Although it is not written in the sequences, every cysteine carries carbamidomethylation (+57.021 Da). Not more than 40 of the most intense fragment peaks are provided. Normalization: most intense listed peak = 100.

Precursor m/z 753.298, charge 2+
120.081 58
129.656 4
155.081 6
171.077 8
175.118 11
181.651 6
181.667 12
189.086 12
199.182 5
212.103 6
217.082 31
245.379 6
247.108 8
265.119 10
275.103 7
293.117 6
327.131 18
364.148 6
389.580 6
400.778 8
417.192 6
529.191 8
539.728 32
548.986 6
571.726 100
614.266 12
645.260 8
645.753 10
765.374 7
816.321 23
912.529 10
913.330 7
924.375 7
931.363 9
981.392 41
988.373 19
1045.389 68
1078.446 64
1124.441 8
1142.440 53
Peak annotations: 571.726 is y10²⁺; 1045.389 is y9; 1078.446 is y10-CH4SO; 120.081 is imm. F; 1142.440 is y10; 981.392 is y9-CH4SO; 539.728 is y10-CH4SO²⁺; 217.082 is b2; 816.321 is y6; 988.373 is y8; 327.131 is int PGGD; 189.086 is a2; 614.266 is y4; 175.118 is y1; 931.363 is y7; 529.191 is int PGGDSD; 1124.441 is y10-H2O; 645.260 is y11²⁺; 913.330 is y7-H2O; 924.375 is y8-CH4SO; 212.103 is int PGG; 155.081 is int PG; 364.148 is b3
Sequences that fit:
* TDFPGGDSDEM[Oxidation]YR [99%]
Elemental formula: C62H88N16O26S
Explained intensity: 83%
Source protein: Possible glyoxalase II (Hydroxyacylglutathione hydrolase) (GLX II) (Rv0634c, I6Y4A5)

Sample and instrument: Sample species: Mycobacterium tuberculosis H37Rv. Digestion of the proteins employed trypsin. Instrument = Orbitrap Eclipse.